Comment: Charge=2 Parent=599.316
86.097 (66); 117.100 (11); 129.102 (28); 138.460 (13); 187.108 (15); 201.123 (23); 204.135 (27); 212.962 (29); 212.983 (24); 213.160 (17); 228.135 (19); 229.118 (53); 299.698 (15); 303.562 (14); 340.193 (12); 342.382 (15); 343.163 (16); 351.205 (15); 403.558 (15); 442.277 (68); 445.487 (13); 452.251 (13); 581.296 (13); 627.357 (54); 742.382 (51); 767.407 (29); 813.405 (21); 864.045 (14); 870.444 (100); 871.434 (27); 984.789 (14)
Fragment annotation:
y4: 442.277
y6: 627.357
y7: 742.382
y9: 870.444
b2: 229.118
a2: 201.123
internal-VGA: 228.135
internal-DVGA: 343.163
imm. L/I: 86.097
ID: LDVGADGQPLGR, 99%
PTMs: none | Formula: C50H84N16O18 | Intensity explained: 53% | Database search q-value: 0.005 | Protein: Peptidyl-prolyl cis-trans isomerase F, mitochondrial (PPIF, P30404) | Residues: 51-62 | Species: Bos taurus | Precursor neutral mass: 1196.617 Da

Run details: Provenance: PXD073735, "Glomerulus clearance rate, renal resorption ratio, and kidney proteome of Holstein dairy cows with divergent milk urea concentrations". Sample source (organism): Bos taurus. The study asks why Holstein dairy cows with high milk urea concentrations have lower renal clearance of urea, uric acid and creatinine. It compares renal clearance and the kidney cortex and medulla proteome of 9 high-milk-urea cows with 9 low-milk-urea cows kept on the same diet. Experimental condition: strain: German Holstein; material: kidney cortex and medulla; medium: total mixed ration, 15% crude protein. Enzyme used for proteolysis: trypsin. Data were collected on Q Exactive HF.